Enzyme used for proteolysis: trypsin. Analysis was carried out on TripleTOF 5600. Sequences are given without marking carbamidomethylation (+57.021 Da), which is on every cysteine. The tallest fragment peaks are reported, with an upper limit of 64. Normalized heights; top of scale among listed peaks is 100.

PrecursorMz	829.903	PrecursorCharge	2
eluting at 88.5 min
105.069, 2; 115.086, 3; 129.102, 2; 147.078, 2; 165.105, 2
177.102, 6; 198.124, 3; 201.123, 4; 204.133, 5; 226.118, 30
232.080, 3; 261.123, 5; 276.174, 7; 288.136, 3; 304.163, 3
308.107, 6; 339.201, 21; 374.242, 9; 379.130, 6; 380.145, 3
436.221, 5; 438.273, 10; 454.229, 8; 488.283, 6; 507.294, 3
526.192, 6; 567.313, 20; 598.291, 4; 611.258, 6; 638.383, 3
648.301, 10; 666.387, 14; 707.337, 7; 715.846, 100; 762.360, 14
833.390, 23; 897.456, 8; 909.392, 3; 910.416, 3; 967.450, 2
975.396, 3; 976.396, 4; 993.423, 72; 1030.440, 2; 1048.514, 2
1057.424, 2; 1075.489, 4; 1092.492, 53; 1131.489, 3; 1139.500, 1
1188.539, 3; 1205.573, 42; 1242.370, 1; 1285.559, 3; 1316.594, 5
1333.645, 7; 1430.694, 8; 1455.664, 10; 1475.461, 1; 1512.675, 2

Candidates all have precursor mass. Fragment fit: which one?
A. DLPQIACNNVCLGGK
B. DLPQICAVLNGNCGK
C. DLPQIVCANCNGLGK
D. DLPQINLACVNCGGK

Which one? C, DLPQIVCANCNGLGK. The number of matched b and y ions is 12 for A, 12 for B, 19 for C and 10 for D.

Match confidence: high
Peak labels:
204.133 y2 +GK
374.242 y4 +GL
488.283 y5 +N
648.301 y6 +C
762.360 y7 +N
833.390 y8 +A
993.423 y9 +C
1092.492 y10 +V
1205.573 y11 +I
1333.645 y12 +Q
1430.694 y13 +P
715.846 y13^2
454.229 b4
567.313 b5 +I
666.387 b6 +V
897.456 b8 +CA
1285.559 b11 +NCN
1455.664 b13 +GL
1512.675 b14 +G
129.102 y1-H2O
976.396 y9-NH3
1188.539 y11-NH3
1316.594 y12-NH3
707.337 y13-NH3^2
436.221 b4-H2O
201.123 a2
638.383 a6
198.124 int. PQ-CO
226.118 int. PQ
339.201 int. LPQ
438.273 int. PQIV